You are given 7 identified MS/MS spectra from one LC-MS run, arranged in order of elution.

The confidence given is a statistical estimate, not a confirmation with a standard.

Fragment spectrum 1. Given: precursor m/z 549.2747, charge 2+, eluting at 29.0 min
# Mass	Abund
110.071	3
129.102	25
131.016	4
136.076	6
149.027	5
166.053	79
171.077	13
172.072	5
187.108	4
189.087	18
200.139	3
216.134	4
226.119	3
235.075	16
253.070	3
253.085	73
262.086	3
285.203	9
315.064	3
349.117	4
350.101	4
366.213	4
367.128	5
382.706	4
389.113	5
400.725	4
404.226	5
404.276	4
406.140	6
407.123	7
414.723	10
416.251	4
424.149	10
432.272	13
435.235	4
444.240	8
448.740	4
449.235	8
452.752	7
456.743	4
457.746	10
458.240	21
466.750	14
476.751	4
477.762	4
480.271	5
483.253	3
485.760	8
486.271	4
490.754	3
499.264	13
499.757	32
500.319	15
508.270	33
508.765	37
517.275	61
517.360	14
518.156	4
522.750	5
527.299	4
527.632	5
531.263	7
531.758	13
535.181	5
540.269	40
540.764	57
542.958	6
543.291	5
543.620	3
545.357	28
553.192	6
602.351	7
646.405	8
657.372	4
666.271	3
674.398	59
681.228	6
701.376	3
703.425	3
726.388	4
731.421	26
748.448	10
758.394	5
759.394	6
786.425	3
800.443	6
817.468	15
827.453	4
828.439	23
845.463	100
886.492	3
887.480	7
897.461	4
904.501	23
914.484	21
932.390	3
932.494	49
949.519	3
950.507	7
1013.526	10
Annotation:
166.053: y1 +M(+15.99)
253.085: y2 +S
367.128: y3 +N
424.149: y4 +G
553.192: y5 +E
666.271: y6 +L
285.203: b2 +RK
432.272: b3 +F
545.357: b4 +L
674.398: b5 +E
731.421: b6 +G
366.213: b6++
845.463: b7 +N
932.494: b8 +S
466.750: b8++
189.087: y2-CH4SO
235.075: y2-H2O
349.117: y3-H2O
350.101: y3-NH3
406.140: y4-H2O
407.123: y4-NH3
535.181: y5-H2O
657.372: b5-NH3
827.453: b7-H2O
828.439: b7-NH3
414.723: b7-NH3++
914.484: b8-H2O
457.746: b8-H2O++
458.240: b8-NH3++
404.276: a3
517.360: a4
646.405: a5
703.425: a6
817.468: a7
904.501: a8
517.275: precursor-CH4SO++
540.269: precursor-H2O++
540.764: precursor-NH3++
172.072: internal GN
Likeliest peptide: RKFLEGNSM(+15.99), probability 99%
Theoretical neutral mass: 1096.5335 Da
Species: Homo sapiens
Stretches of unproven order: R1-K2

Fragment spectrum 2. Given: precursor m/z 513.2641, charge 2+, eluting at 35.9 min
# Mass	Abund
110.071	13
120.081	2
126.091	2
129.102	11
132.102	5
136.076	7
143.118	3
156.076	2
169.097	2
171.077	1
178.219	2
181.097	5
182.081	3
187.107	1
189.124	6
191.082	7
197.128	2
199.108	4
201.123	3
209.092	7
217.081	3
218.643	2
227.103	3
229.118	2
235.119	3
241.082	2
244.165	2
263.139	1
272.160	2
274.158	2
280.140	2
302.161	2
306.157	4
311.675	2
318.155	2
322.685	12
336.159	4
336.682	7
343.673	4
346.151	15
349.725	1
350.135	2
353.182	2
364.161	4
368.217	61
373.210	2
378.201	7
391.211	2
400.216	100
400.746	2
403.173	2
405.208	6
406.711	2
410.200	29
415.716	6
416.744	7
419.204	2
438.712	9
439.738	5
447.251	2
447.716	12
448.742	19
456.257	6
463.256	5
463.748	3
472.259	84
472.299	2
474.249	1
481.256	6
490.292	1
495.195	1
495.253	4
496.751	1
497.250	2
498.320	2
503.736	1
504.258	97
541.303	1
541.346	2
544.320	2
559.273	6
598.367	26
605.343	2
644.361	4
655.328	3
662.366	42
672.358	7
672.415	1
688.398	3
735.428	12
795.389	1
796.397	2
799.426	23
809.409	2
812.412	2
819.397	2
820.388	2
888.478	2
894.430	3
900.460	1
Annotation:
132.102: y1 +L
189.124: y2 +G
336.159: y3 +M(+15.99)
605.343: y5 +RI
662.366: y6 +G
799.426: y7 +H
400.216: y7++
448.742: y8++ +P
227.103: b2 +EP
364.161: b3 +H
419.204: b7++
894.430: b8 +G
447.716: b8++
272.160: y3-CH4SO
541.346: y5-CH4SO
598.367: y6-CH4SO
735.428: y7-CH4SO
368.217: y7-CH4SO++
416.744: y8-CH4SO++
209.092: b2-H2O
346.151: b3-H2O
403.173: b4-H2O
559.273: b5-H2O
280.140: b5-H2O++
672.358: b6-H2O
336.682: b6-H2O++
819.397: b7-H2O
410.200: b7-H2O++
438.712: b8-H2O++
199.108: a2
504.258: precursor-H2O++
235.119: internal PH
474.249: internal GRIM(+15.99)
110.071: imm. H
Likeliest peptide: EPHGRIM(+15.99)GL, probability 99%
Theoretical neutral mass: 1024.5124 Da
Species: Homo sapiens
Stretches of unproven order: R5-I6

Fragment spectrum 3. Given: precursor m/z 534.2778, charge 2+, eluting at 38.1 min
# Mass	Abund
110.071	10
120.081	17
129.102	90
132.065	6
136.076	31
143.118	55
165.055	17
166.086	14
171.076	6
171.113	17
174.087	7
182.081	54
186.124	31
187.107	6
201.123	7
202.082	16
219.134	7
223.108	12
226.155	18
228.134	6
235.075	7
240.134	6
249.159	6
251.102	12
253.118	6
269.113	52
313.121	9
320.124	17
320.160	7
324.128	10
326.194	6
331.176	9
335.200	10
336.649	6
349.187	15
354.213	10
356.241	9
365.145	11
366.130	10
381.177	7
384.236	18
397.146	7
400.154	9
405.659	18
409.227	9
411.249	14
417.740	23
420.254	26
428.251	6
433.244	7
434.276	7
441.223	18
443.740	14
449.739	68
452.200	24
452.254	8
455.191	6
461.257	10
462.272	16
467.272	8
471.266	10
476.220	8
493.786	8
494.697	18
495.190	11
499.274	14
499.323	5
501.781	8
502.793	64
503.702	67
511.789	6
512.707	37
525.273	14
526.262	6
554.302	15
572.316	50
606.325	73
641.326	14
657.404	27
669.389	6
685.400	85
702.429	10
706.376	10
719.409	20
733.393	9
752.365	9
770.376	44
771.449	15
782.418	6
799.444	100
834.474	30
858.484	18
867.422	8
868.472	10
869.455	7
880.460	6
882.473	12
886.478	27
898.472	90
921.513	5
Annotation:
182.081: y1 +Y
269.113: y2 +S
384.236: b3 +RQV
471.266: b4 +S
572.316: b5 +T
685.400: b6 +L
799.444: b7 +N
886.478: b8 +S
443.740: b8++
251.102: y2-H2O
365.145: y3-H2O
366.130: y3-NH3
554.302: b5-H2O
782.418: b7-NH3
868.472: b8-H2O
869.455: b8-NH3
356.241: a3
657.404: a6
771.449: a7
858.484: a8
525.273: precursor-H2O++
136.076: imm. Y
Likeliest peptide: RQVSTLNSY, probability 99%
Theoretical neutral mass: 1066.5407 Da
Species: Homo sapiens
Stretches of unproven order: R1-V3
Likely co-fragmented peptide: GKYIPKQSF [z=2] - y1 166.086, b2 186.124, y2 253.118, b3 349.187, y3 381.177, b4 462.272, y5 606.325, y6 719.409, y7 882.473

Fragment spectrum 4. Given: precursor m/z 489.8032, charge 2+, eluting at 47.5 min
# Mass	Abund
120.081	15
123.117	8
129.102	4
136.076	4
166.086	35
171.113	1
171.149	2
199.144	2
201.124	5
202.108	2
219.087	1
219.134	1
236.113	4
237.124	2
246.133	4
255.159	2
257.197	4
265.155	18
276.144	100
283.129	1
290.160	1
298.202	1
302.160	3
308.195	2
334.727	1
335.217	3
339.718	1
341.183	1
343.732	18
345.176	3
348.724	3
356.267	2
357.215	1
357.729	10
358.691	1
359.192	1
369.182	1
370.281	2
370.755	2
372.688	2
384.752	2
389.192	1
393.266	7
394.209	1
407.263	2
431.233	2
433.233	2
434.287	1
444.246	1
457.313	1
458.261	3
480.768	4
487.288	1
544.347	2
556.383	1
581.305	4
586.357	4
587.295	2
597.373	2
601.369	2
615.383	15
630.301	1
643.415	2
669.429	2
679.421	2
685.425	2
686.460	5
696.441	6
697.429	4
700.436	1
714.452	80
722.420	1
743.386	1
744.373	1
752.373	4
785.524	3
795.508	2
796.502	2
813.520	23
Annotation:
166.086: y1 +F
265.155: y2 +V
257.197: b2 +KK
370.281: b3 +L
457.313: b4 +S
544.347: b5 +S
615.383: b6 +A
308.195: b6++
714.452: b7 +V
357.729: b7++
813.520: b8 +V
407.263: b8++
597.373: b6-H2O
696.441: b7-H2O
697.429: b7-NH3
348.724: b7-H2O++
795.508: b8-H2O
686.460: a7
785.524: a8
171.113: internal AV
171.149: internal VV-CO
199.144: internal VV
201.124: internal LS
345.176: internal SSAV
357.215: internal SAVV
359.192: internal LSSA
120.081: imm. F
Likeliest peptide: KKLSSAVVF, probability 99%
Theoretical neutral mass: 977.5910 Da
Species: Homo sapiens
Stretches of unproven order: none

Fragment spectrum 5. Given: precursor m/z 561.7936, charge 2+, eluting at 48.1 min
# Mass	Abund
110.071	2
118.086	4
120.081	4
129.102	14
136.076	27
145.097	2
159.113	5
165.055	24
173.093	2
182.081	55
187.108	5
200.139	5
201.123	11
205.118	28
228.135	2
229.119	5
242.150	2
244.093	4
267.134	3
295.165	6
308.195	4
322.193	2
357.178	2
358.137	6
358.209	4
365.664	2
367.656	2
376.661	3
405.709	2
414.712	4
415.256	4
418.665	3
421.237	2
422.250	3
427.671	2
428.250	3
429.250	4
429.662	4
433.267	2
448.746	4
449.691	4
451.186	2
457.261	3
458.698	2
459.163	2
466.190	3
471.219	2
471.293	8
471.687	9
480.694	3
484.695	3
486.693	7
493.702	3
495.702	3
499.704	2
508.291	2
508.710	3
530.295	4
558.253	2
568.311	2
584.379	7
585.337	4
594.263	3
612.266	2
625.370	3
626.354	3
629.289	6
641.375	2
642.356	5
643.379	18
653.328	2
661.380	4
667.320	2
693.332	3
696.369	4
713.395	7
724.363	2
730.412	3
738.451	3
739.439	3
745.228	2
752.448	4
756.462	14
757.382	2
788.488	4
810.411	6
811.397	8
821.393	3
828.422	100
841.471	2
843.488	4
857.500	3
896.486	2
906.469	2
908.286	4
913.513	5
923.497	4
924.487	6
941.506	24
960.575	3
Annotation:
182.081: y1 +Y
295.165: y2 +I
200.139: b2 +AK
358.209: b4 +AS
471.293: b5 +L
585.337: b6 +N
642.356: b7 +G
713.395: b8 +A
828.422: b9 +D
414.712: b9++
941.506: b10 +I
568.311: b6-NH3
696.369: b8-NH3
810.411: b9-H2O
811.397: b9-NH3
405.709: b9-H2O++
923.497: b10-H2O
924.487: b10-NH3
913.513: a10
201.123: internal SL
228.135: internal LN
229.119: internal DI
244.093: internal GAD
357.178: internal GADI
358.137: internal NGAD
136.076: imm. Y
Likeliest peptide: AKASLNGADIY, probability 98%
Theoretical neutral mass: 1121.5717 Da
Species: Homo sapiens
Stretches of unproven order: A1-K2, A3-S4

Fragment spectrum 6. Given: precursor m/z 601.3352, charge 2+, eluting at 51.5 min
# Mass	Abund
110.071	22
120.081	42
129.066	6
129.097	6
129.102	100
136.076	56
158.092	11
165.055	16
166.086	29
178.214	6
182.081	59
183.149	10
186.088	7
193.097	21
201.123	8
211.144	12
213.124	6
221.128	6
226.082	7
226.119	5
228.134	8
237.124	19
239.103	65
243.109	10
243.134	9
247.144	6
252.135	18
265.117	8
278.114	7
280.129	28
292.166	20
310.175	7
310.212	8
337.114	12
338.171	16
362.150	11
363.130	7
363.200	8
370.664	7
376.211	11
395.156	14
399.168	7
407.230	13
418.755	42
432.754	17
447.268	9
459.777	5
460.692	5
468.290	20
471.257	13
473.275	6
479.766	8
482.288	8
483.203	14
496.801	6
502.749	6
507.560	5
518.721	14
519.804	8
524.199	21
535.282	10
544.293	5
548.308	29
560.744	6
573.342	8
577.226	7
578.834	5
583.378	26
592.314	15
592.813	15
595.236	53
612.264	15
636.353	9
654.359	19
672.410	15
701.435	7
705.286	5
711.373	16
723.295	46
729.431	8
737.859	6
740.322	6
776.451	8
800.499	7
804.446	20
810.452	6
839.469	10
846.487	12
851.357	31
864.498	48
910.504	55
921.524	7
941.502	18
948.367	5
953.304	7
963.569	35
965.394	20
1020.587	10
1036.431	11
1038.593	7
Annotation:
182.081: y1 +Y
239.103: y2 +G
338.171: y3 +V
548.308: y5 +PI
711.373: y6 +Y
839.469: y7 +K
910.504: y8 +A
1038.593: y9 +K
519.804: y9++
292.166: b2 +YK
363.200: b3 +A
654.359: b5 +KY
376.211: b6++ +P
864.498: b7 +I
432.754: b7++
963.569: b8 +V
482.288: b8++
1020.587: b9 +G
636.353: b5-H2O
846.487: b7-H2O
310.212: internal PIV
473.275: internal YPIV
136.076: imm. Y
Likeliest peptide: YKAKYPIVGY, probability 99%
Theoretical neutral mass: 1200.6543 Da
Species: Homo sapiens
Stretches of unproven order: none

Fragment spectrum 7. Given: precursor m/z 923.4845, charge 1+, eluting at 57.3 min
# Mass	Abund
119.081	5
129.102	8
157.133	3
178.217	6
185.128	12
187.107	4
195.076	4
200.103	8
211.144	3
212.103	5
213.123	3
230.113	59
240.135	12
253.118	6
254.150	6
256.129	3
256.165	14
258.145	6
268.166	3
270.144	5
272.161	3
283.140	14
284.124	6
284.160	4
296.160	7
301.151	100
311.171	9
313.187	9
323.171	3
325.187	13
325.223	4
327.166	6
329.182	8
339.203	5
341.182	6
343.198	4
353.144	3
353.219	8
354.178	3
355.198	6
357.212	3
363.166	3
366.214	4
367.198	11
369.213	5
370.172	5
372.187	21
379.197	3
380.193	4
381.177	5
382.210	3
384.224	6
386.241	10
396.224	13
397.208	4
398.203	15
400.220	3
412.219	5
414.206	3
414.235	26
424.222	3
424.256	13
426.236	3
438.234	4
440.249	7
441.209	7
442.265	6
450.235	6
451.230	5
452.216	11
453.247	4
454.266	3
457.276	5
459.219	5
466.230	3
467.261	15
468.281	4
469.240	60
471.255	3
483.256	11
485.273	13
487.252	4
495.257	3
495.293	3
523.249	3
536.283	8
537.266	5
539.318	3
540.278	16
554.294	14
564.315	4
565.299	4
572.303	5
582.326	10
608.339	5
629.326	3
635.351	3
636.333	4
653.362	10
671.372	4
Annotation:
253.118: y2 +AY
230.113: b2 +TQ
301.151: b3 +A
414.235: b4 +L
485.273: b5 +A
572.303: b6 +S
671.372: b7 +V
396.224: b4-H2O
397.208: b4-NH3
467.261: b5-H2O
554.294: b6-H2O
653.362: b7-H2O
386.241: a4
457.276: a5
240.135: internal ASV-H2O
254.150: internal LAS-H2O
256.165: internal ALA
258.145: internal ASV
272.161: internal LAS
313.187: internal QAL
329.182: internal ASVA
343.198: internal ALAS
384.224: internal QALA
Likeliest peptide: TQALASVAY, probability 98%
Theoretical neutral mass: 922.4760 Da
Species: Homo sapiens
Stretches of unproven order: T1-Q2, A8-Y9

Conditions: Sample from Homo sapiens. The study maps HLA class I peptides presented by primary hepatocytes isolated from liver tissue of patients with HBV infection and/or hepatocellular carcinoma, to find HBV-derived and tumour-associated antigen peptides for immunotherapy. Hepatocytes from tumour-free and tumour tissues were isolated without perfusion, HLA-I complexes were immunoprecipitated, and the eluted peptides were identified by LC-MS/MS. Recorded for this sample: extract: HLA-I bound peptides (immunoprecipitation). The peptides went into the measurement without being digested by a protease. Recorded with HCD fragmentation (instrument: Orbitrap Fusion Lumos).